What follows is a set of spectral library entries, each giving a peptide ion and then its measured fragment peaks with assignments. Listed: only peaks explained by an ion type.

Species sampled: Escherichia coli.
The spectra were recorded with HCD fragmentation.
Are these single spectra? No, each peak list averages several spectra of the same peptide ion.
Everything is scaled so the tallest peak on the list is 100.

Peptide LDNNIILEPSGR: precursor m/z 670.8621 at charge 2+
175.119 [20] <y1>
200.139 [18] <internal NI-CO>
201.124 [13] <a2>
228.134 [10] <internal NI>
229.093 [15] <internal NN>
229.118 [16] <b2>
342.176 [11] <internal NNI>
416.225 [61] <y4>
440.178 [16] <b4-NH3>
457.204 [27] <b4>
545.268 [25] <y5>
553.263 [12] <b5-NH3>
570.289 [18] <b5>
658.352 [60] <y6>
771.436 [100] <y7>
884.521 [21] <y8>
Assignment confidence: firm, 99%

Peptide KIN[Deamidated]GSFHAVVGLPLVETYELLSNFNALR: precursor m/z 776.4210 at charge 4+
293.115 [26] <internal YE>
310.215 [23] <internal PLV>
359.243 [21] <y3>
428.722 [25] <b8++>
439.258 [21] <internal PLVE>
473.288 [48] <y4>
556.303 [30] <b11++>
612.845 [76] <b12++>
620.356 [41] <y5>
661.372 [28] <b13++>
717.914 [98] <b14++>
734.399 [65] <y6>
767.451 [53] <b15++>
804.408 [19] <y7-NH3>
831.970 [36] <b16++>
882.494 [25] <b17++>
934.516 [100] <y8>
955.513 [22] <b9>
1028.546 [30] <b19++>
1047.599 [53] <y9>
1176.644 [43] <y10>
1224.681 [57] <b12>
Assignment confidence: firm, 99%

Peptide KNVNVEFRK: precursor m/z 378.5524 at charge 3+
84.045 [16] <imm E-H2O>
84.081 [100] <imm K-NH3>
87.056 [12] <imm N>
102.055 [41] <imm E>
120.081 [10] <imm F>
129.102 [40] <y1-H2O>
130.086 [11] <y1-NH3>
147.113 [12] <y1>
225.645 [11] <y3++>
226.118 [15] <b2-NH3>
281.161 [11] <y4-H2O++>
325.187 [13] <b3-NH3>
342.213 [12] <b3>
433.215 [9] <internal EFR>
439.230 [55] <b4-NH3>
446.256 [10] <y7++>
450.282 [67] <y3>
456.256 [17] <b4>
503.276 [15] <y8++>
538.298 [11] <b5-NH3>
555.325 [13] <b5>
561.314 [23] <y4-H2O>
579.324 [61] <y4>
678.392 [12] <y5>
792.434 [20] <y6>
Assignment confidence: firm, 99%

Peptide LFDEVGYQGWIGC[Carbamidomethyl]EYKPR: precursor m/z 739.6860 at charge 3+
101.072 [14] <imm Q>
120.081 [89] <imm F>
136.076 [33] <imm Y>
159.092 [17] <imm W>
175.119 [16] <y1>
217.082 [9] <internal DE-CO>
233.165 [83] <a2>
245.077 [39] <internal DE>
261.160 [24] <b2>
263.103 [16] <internal FD>
272.172 [42] <y2>
292.129 [8] <internal YQ>
344.146 [15] <internal DEV>
376.187 [25] <b3>
392.146 [16] <internal FDE>
400.267 [13] <y3>
401.167 [10] <internal DEVG>
505.230 [10] <b4>
563.331 [15] <y4>
633.309 [11] <y10++>
688.828 [15] <y11-NH3++>
692.375 [9] <y5>
807.381 [22] <y13++>
852.403 [11] <y6>
856.915 [11] <y14++>
909.426 [100] <y7>
978.950 [10] <y16++>
1022.510 [56] <y8>
1208.590 [19] <y9>
1265.611 [55] <y10>
1393.671 [15] <y11>
1613.756 [9] <y13>
Assignment confidence: firm, 99%